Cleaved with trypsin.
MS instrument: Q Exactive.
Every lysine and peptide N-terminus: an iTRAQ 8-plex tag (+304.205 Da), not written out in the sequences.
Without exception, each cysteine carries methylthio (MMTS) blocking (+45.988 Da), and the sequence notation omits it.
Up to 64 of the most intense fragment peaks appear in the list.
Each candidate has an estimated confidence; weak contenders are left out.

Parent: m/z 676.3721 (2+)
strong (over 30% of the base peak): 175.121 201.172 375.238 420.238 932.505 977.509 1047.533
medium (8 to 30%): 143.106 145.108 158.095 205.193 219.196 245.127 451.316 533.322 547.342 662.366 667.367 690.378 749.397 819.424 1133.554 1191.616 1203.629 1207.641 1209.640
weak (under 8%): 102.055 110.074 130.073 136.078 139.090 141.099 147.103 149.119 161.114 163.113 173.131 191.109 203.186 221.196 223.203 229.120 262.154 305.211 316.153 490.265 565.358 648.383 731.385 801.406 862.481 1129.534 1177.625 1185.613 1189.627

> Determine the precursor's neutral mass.
1350.730 Da, obtained as 2 × (m/z − 1.00728).

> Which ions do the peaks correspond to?
y1 (175.121); y2 (262.154); y3 (375.238); y4 (490.265); y6 (690.378); y7 (819.424); y8 (932.505); b1 (420.238); b2 (533.322); b3 (662.366); b4 (749.397); b5 (862.481); b6 (977.509); b8 (1177.625); y1-NH3 (158.095); y2-NH3 (245.127); y7-H2O (801.406); b4-H2O (731.385); p-H2O++ (667.367); int. LD (229.120); int. SLD (316.153); imm. E (102.055); cleaved tag (305.211)

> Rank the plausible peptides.
DIESLDLSR - 99%